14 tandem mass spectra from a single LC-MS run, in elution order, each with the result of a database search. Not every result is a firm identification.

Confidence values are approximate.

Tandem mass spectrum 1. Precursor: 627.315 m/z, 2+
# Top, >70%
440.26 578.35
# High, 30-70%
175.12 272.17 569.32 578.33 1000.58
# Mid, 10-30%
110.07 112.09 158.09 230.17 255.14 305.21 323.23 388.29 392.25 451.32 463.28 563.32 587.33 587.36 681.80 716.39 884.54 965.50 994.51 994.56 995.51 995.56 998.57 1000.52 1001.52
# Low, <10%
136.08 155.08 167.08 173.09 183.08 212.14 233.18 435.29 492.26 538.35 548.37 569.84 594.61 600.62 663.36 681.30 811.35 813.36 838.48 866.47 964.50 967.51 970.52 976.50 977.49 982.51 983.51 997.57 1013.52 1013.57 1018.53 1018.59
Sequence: (tmtpro)-SAPS(ph)SPAPR
P(correct): 75%
Lower-ranked matches: (tmtpro)-SAPSS(ph)PAPR 25%
Protein: DENN domain-containing protein 4B (DENND4B, O75064)
Assignments under the best match: 440.26: y_4; 272.17: y_2; 578.33: precursor-H3PO4++; 175.12: y_1; 463.28: b_2; 255.14: y_2-NH3; 716.39: b_5-H3PO4; 305.21: cleaved tag; 158.09: y_1-NH3; 112.09: R-NH3 immonium; 392.25: b_1; 435.29: a_2

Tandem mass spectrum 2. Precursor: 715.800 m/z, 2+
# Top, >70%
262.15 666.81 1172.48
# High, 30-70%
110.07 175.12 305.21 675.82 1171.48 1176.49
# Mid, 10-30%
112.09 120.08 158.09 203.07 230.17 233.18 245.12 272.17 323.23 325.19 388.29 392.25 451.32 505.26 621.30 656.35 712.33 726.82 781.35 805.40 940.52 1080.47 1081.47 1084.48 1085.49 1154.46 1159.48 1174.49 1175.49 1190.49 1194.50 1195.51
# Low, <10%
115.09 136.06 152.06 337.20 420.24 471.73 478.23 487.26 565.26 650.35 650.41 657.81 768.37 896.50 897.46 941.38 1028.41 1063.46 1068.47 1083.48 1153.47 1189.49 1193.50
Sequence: (tmtpro)-SC(cam)S(ph)FSSESR
P(correct): 99%
Protein: DENN domain-containing protein 4C (DENND4C, Q5VZ89)
Residues whose order the peaks leave open: C2-S3, S6-E7
Assignments: 666.81: precursor-H3PO4++; 262.15: y_2; 175.12: y_1; 305.21: cleaved tag; 621.30: b_3-H3PO4; 712.33: y_6; 245.12: y_2-NH3; 392.25: b_1; 158.09: y_1-NH3; 781.35: y_7-H3PO4; 112.09: R-NH3 immonium; 120.08: F immonium; 478.23: y_4; 941.38: y_8-H3PO4; 565.26: y_5; 768.37: b_4-H3PO4

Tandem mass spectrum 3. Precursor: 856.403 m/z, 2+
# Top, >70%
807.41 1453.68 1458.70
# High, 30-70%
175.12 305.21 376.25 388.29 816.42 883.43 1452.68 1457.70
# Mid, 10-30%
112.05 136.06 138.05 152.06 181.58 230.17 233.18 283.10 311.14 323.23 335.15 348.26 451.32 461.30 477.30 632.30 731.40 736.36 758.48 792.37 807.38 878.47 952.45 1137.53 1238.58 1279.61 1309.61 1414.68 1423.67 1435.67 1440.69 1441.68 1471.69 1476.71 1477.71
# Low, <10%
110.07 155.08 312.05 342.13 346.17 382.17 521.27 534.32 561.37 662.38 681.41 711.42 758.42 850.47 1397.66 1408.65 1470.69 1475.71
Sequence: (tmtpro)-ATGQS(ph)FSQGTTSR
P(correct): 99%
Protein: Catenin delta-2 (CTNND2, Q9UQB3)
Residues whose order the peaks leave open: S7-Q8, G9-S12
Assignments: 807.41: precursor-H3PO4++; 305.21: cleaved tag; 175.12: y_1; 376.25: b_1; 883.43: y_8; 1238.58: y_12-H3PO4; 1137.53: y_11-H3PO4; 731.40: b_5-H3PO4; 736.36: y_7; 348.26: a_1; 878.47: b_6-H3PO4; 952.45: y_9-H3PO4; 477.30: b_2; 632.30: y_6-NH3; 521.27: y_5; 662.38: b_4; 534.32: b_3; 346.17: y_3-NH3

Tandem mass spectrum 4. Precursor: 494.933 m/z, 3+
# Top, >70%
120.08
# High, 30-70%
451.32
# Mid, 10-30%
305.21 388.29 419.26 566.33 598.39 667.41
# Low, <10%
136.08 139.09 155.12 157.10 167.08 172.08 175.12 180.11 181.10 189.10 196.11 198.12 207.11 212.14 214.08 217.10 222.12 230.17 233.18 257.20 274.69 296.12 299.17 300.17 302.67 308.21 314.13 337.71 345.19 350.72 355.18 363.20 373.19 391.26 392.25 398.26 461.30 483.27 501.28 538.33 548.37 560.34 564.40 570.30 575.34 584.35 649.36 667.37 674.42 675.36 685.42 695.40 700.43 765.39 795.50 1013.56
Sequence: (tmtpro)-NFTTS(ph)PK(tmtpro)
P(correct): 65%
Lower-ranked matches: (tmtpro)-NFTT(ph)SPK(tmtpro) 35%
Protein: Ubiquitin carboxyl-terminal hydrolase 4 (USP4, Q13107)
Assignments under the best match: 120.08: F immonium; 451.32: y_1; 419.26: b_1; 305.21: cleaved tag; 566.33: b_2; 548.37: y_2; 538.33: a_2; 274.69: y_2++; 667.37: b_3; 649.36: b_3-H2O; 391.26: a_1

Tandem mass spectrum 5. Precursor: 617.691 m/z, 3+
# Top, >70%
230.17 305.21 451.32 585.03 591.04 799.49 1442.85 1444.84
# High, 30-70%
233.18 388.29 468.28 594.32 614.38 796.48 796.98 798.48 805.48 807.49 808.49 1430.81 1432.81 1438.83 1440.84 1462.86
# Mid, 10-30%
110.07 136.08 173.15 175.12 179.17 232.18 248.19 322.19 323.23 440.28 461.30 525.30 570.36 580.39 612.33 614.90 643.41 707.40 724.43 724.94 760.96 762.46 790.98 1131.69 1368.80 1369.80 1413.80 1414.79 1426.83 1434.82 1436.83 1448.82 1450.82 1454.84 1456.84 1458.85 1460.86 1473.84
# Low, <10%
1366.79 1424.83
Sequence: (tmtpro)-YGS(ph)LK(tmtpro)YK(tmtpro)
P(correct): 99%
Protein: Receptor expression-enhancing protein 3 (REEP3, Q6NUK4)
Residues whose order the peaks leave open: L4-K5
Assignments: 451.32: y_1; 305.21: cleaved tag; 585.03: precursor-H3PO4+++; 614.38: y_2; 468.28: b_1; 594.32: b_3-H3PO4; 440.28: a_1; 707.40: b_4-H3PO4; 643.41: y_6-H3PO4++; 525.30: b_2; 580.39: y_4++; 570.36: b_5-H3PO4++; 136.08: Y immonium; 614.90: y_5-H3PO4++

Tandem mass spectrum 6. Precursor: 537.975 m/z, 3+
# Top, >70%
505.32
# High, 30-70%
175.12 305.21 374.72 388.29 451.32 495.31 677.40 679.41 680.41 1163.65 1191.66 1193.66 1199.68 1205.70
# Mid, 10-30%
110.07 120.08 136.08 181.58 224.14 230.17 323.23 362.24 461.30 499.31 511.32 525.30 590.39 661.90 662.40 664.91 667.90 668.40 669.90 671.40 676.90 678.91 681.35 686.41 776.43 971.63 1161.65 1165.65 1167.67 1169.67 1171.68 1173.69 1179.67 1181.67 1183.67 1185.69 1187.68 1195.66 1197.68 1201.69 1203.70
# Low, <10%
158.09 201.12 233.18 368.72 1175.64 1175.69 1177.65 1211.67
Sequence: (tmtpro)-GYSS(ph)LLK(tmtpro)R
P(correct): 60%
Lower-ranked matches: (tmtpro)-GYS(ph)SLLK(tmtpro)R 40%
Protein: Probable ATP-dependent RNA helicase DDX5 (DDX5, P17844)
Assignments under the best match: 505.32: precursor-H3PO4+++; 175.12: y_1; 305.21: cleaved tag; 525.30: b_2; 590.39: y_2-NH3; 362.24: b_1; 136.08: Y immonium; 681.35: b_4-H3PO4; 158.09: y_1-NH3

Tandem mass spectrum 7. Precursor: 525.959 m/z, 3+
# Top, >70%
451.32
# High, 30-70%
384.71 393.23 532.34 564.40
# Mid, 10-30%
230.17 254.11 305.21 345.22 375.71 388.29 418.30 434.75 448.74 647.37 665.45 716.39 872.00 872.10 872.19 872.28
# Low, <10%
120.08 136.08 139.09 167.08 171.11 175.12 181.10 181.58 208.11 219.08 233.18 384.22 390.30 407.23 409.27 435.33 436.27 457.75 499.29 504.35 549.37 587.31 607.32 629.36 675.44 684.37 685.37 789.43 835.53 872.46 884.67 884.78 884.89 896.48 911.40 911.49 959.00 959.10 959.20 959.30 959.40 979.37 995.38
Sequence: (tmtpro)-LNDS(ph)PTLK(tmtpro)
P(correct): 99%
Protein: Histone-lysine N-methyltransferase SETD2 (SETD2, Q9BYW2)
Residues whose order the peaks leave open: S4-P5
Assignments: 451.32: y_1; 564.40: y_2; 532.34: b_2; 418.30: b_1; 716.39: b_4-H3PO4; 665.45: y_3; 305.21: cleaved tag; 647.37: b_3; 390.30: a_1; 911.49: y_5-H2O; 629.36: b_3-H2O; 504.35: a_2

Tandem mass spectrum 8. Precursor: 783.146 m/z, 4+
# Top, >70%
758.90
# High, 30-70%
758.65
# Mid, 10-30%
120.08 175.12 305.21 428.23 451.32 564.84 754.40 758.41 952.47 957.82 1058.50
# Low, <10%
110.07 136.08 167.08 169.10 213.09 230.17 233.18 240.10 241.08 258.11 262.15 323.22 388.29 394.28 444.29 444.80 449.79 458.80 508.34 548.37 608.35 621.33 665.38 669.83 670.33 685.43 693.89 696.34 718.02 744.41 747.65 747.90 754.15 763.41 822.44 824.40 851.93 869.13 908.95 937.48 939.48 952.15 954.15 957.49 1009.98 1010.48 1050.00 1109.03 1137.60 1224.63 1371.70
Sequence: (tmtpro)-RLQITPDSNGEQFSSLIQREPS(ph)SR
P(correct): 80%
Lower-ranked matches: (tmtpro)-RLQITPDSNGEQFSSLIQREPSS(ph)R 15%
Protein: E3 ubiquitin-protein ligase NEDD4-like (NEDD4L, Q96PU5)
Assignments under the best match: 758.90: y_13-H3PO4++; 758.65: precursor-H3PO4++++; 952.47: y_17-H3PO4++; 428.23: y_4-H3PO4; 564.84: b_7++; 1058.50: y_19-H3PO4++; 175.12: y_1; 758.41: b_11++; 305.21: cleaved tag; 120.08: F immonium; 685.43: b_3-NH3; 693.89: b_10++; 822.44: b_12++; 458.80: b_5++; 665.38: b_9++; 262.15: y_2; 1010.48: y_18-H3PO4++ isotope; 608.35: b_8++; 240.10: int EQ-H2O; 449.79: b_5-H2O++; 851.93: y_15-H3PO4++; 213.09: int PD; 621.33: y_11-H3PO4++; 1009.98: y_18-H3PO4++; 258.11: int EQ; 939.48: b_14++; 908.95: y_16-H3PO4++; 1109.03: y_20-H3PO4++

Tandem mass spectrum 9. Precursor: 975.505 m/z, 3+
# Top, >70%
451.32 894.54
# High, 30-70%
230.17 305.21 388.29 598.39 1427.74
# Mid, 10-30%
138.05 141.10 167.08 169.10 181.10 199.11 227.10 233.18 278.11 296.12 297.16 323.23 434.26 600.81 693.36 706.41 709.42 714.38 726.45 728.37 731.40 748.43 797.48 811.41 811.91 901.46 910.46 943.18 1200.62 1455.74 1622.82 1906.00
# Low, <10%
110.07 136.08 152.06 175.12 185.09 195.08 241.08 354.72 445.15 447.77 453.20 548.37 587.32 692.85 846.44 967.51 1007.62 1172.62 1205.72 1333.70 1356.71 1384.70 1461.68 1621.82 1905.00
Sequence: (tmtpro)-EASRPPEEPSAPS(ph)PTLPAQFK(tmtpro)
P(correct): 99%
Protein: Negative elongation factor A (NELFA, Q9H3P2)
Residues whose order the peaks leave open: A2-R4, P5-E8, P9-S10, P12-S13, P14-T15
Assignments: 894.54: y_5; 451.32: y_1; 305.21: cleaved tag; 598.39: y_2; 1427.74: a_11; 297.16: int PAQ; 811.91: b_13-H3PO4++ isotope; 811.41: b_13-H3PO4++; 748.43: b_4; 726.45: y_3; 1455.74: b_11; 1200.62: b_8; 731.40: b_4-NH3; 797.48: y_4; 434.26: b_1; 709.42: y_3-NH3; 169.10: int AP; 167.08: int PS-H2O; 141.10: int AP-CO; 728.37: b_11++; 910.46: b_15-H3PO4++; 181.10: int PT-H2O; 199.11: int PT; 1622.82: b_13-H3PO4 isotope; 227.10: int PE; 600.81: b_8++; 693.36: b_10++ isotope; 1621.82: b_13-H3PO4; 692.85: b_10++; 1384.70: b_10; 1172.62: a_8; 1205.72: y_8; 447.77: y_5++; 1007.62: y_6; 185.09: int PS; 1356.71: a_10; 453.20: int PPEE

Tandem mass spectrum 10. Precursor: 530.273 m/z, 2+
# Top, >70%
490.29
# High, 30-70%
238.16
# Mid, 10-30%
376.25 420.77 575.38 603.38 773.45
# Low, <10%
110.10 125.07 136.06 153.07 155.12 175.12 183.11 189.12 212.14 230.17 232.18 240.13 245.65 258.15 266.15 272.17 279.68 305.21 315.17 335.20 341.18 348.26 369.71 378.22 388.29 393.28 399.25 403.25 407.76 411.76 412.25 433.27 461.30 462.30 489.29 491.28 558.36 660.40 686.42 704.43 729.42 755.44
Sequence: (tmtpro)-ANITS(ph)LG
P(correct): 98%
Protein: Dihydropyrimidinase-related protein 2 (DPYSL2, Q16555)
Residues whose order the peaks leave open: L6-G7
Assignments: 490.29: b_2; 603.38: b_3; 575.38: a_3; 773.45: b_5-H3PO4; 376.25: b_1; 462.30: a_2; 305.21: cleaved tag; 258.15: y_3-H3PO4; 189.12: y_2; 348.26: a_1; 686.42: b_4-H2O; 704.43: b_4

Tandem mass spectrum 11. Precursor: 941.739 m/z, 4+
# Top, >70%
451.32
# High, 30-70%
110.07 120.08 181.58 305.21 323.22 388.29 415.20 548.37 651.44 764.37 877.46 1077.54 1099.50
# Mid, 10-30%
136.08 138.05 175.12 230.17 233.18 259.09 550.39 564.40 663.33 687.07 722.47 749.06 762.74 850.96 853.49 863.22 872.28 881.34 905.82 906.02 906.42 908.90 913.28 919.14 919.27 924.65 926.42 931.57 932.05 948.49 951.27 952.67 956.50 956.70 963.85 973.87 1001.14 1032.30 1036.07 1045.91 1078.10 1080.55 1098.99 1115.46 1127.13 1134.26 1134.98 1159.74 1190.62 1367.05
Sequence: (tmtpro)-QDDTLAELPGS(ph)PPEK(tmtpro)C(cam)DSLGSGVATVK(tmtpro)
P(correct): 80%
Lower-ranked matches: (tmtpro)-QDDTLAELPGSPPEK(tmtpro)C(cam)DSLGS(ph)GVATVK(tmtpro) 5%
Protein: Reticulon-3 (RTN3, O95197)
Assignments under the best match: 451.32: y_1; 305.21: cleaved tag; 764.37: b_4; 1077.54: b_7; 651.44: y_3; 877.46: b_5; 1190.62: b_8; 948.49: b_6; 722.47: y_4; 663.33: b_3; 1127.13: y_16++; 550.39: y_2

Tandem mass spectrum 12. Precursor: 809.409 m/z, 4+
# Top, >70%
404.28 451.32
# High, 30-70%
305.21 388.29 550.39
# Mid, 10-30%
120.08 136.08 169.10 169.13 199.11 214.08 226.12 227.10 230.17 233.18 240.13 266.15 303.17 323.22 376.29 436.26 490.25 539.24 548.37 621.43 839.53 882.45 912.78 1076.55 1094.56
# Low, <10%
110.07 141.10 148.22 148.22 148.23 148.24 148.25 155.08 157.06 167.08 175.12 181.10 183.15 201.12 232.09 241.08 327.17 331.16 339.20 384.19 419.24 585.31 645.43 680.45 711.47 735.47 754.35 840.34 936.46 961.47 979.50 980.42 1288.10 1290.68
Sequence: (tmtpro)-VPPLQPM(ox)GPTC(cam)PTPAPVPPPEAPS(ph)PFR
P(correct): 90%
Protein: Proline-, glutamic acid- and leucine-rich protein 1 (PELP1, Q8IZL8)
Residues whose order the peaks leave open: P2-L4, P6-P18, P20-S24, P25-F26
Assignments: 404.28: b_1; 305.21: cleaved tag; 120.08: F immonium; 436.26: int PPLQ; 1076.55: y_10-H3PO4; 839.53: b_5; 882.45: y_8-H3PO4; 490.25: y_9-H3PO4++; 376.29: a_1; 539.24: y_9++; 266.15: int PAP; 419.24: y_3; 585.31: y_5-H3PO4; 711.47: b_4; 175.12: y_1; 979.50: y_9-H3PO4; 339.20: int PLQ; 980.42: y_8

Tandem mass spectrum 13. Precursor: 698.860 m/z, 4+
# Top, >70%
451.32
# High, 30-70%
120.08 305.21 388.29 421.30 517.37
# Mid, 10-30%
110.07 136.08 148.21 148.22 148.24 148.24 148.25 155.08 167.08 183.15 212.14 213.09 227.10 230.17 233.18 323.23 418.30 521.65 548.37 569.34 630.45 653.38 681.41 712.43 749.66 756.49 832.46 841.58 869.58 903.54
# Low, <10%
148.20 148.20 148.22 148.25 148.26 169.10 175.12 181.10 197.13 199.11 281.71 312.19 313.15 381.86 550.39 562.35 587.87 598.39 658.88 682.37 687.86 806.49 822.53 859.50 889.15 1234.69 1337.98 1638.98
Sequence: (tmtpro)-LVIGS(ph)LPAHLS(ph)PHM(ox)FGGFK(tmtpro)
P(correct): 99%
Protein: E3 ubiquitin-protein ligase ZNRF2 (ZNRF2, Q8NHG8)
Residues whose order the peaks leave open: G4-M14
Assignments: 451.32: y_1; 120.08: F immonium; 517.37: b_2; 305.21: cleaved tag; 110.07: H immonium; 630.45: b_3; 418.30: b_1; 869.58: b_6-H3PO4; 712.43: y_4; 756.49: b_5-H3PO4; 859.50: y_5; 598.39: y_2; 587.87: b_9-H3PO4++

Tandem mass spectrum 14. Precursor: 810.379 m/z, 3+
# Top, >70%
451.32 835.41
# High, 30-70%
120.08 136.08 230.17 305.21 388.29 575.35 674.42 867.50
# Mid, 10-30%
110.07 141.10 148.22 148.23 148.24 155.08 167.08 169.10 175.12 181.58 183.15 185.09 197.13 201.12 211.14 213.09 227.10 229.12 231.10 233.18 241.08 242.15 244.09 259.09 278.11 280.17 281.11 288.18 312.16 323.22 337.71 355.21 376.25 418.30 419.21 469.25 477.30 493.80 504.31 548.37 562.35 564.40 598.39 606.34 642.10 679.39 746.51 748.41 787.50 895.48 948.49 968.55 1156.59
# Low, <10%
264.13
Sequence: (tmtpro)-ATENDIYNFFS(ph)PLNPM(ox)R
P(correct): 55%
Lower-ranked matches: (tmtpro)-ATENDIY(ph)NFFSPLNPM(ox)R 35%
Protein: Heterogeneous nuclear ribonucleoprotein H2 (HNRNPH2, P55795)
Assignments under the best match: 835.41: b_5; 120.08: F immonium; 136.08: Y immonium; 305.21: cleaved tag; 376.25: b_1; 175.12: y_1; 355.21: y_3-CH4SO; 419.21: y_3; 679.39: y_6-CH4SO; 606.34: b_3; 948.49: b_6; 477.30: b_2; 469.25: y_4-CH4SO

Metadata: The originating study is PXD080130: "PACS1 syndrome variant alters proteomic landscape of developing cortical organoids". Sample: Homo sapiens. Recorded for this sample: material: cortical organoids. Digestion: trypsin. How were the spectra acquired? On Orbitrap Fusion Lumos, using HCD.